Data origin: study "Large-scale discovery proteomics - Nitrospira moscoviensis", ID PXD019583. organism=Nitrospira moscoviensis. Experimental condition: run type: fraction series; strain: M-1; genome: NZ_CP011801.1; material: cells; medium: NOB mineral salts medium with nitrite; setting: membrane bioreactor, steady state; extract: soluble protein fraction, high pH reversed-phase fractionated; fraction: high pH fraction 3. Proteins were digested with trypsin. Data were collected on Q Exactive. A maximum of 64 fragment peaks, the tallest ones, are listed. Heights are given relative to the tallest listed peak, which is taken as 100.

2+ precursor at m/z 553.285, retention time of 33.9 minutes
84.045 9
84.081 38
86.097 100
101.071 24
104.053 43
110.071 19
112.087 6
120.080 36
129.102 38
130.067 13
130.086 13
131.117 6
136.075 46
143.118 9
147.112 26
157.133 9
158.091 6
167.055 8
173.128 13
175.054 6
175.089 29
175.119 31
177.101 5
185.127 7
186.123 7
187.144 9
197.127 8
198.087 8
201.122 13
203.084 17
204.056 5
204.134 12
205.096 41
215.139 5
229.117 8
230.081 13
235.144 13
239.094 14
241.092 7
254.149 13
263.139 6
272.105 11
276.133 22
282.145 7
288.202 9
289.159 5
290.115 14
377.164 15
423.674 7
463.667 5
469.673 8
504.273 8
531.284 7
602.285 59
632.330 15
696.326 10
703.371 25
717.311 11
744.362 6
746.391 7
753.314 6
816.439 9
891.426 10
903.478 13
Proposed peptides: {"MASLAQSEIR": "very high, 99%"}
Mods: none; Formula: C45H80N14O16S; Bond coverage: 7 of 9; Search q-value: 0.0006; Source protein: Aminotransferase (NITMOv2_4823, A0A0K2GJS5); Protein positions: 9-18
Assignments:
84.045  immonium E-H2O
86.097  immonium L/I
101.071  immonium Q
104.053  immonium M
112.087  immonium R-NH3
158.091  y1-NH3+
175.089  a2+
175.119  y1+
203.084  b2+
272.105  b3-H2O+
288.202  y2+
290.115  b3+
504.273  y4+
602.285  b6+
632.330  y5+
703.371  y6+
816.439  y7+
903.478  y8+